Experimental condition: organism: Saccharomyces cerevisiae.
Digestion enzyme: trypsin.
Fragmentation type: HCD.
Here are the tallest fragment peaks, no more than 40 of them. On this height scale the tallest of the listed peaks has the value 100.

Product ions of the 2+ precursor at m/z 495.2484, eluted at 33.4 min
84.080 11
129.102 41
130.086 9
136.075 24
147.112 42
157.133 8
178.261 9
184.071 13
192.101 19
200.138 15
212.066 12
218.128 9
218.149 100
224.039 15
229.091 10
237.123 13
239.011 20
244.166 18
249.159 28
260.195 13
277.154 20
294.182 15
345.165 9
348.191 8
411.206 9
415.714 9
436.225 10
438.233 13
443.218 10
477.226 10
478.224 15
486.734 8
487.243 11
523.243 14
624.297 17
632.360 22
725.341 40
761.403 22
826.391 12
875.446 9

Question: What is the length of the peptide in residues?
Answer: Length: 8 residues.

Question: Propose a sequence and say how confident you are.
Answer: NNEDEKLK
Certainty: 0.99

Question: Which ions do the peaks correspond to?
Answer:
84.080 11 immonium K-NH3
129.102 41 y1-H2O+
130.086 9 y1-NH3+
136.075 24 ?
147.112 42 y1+
157.133 8 ?
178.261 9 ?
184.071 13 ?
192.101 19 ?
200.138 15 ?
212.066 12 b2-NH3+
218.128 9 ?
218.149 100 ?
224.039 15 ?
229.091 10 b2+
237.123 13 ?
239.011 20 ?
244.166 18 ?
249.159 28 ?
260.195 13 y2+
277.154 20 ?
294.182 15 ?
345.165 9 ?
348.191 8 ?
411.206 9 ?
415.714 9 ?
436.225 10 ?
438.233 13 y7++
443.218 10 ?
477.226 10 ?
478.224 15 ?
486.734 8 prec-NH3++
487.243 11 ?
523.243 14 ?
624.297 17 ?
632.360 22 y5+
725.341 40 ?
761.403 22 y6+
826.391 12 ?
875.446 9 y7+